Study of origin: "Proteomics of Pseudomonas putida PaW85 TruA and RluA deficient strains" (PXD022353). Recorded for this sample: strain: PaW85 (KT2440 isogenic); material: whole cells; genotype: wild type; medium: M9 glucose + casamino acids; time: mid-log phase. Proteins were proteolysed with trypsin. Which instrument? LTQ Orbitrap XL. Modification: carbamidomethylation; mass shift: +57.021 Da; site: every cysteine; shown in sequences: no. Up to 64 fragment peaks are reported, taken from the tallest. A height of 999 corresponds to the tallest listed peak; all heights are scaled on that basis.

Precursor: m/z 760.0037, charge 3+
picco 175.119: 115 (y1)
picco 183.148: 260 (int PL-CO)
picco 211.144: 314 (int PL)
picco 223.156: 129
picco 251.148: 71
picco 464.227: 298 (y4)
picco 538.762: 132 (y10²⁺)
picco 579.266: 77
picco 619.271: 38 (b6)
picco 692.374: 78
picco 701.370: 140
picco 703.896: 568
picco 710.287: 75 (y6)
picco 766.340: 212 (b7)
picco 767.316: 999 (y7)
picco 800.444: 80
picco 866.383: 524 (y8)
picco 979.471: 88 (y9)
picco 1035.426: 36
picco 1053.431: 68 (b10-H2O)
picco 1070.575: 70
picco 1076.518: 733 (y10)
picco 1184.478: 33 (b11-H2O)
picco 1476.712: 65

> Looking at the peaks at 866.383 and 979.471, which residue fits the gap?
They sit 113.088 apart, and that matches leucine or isoleucine (L/I) (residue mass 113.084).

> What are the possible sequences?
SPYAAEFMSSMPLVGMDGTMR (99%)

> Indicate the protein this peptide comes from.
D-alanyl-D-alanine carboxypeptidase (dacB, Q88L37), residues 375 to 395.

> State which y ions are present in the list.
y1, y4, y6, y7, y8, y9 and y10.

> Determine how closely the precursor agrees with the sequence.
The calculated value is m/z 760.0052, and the resulting error is -2.0 ppm.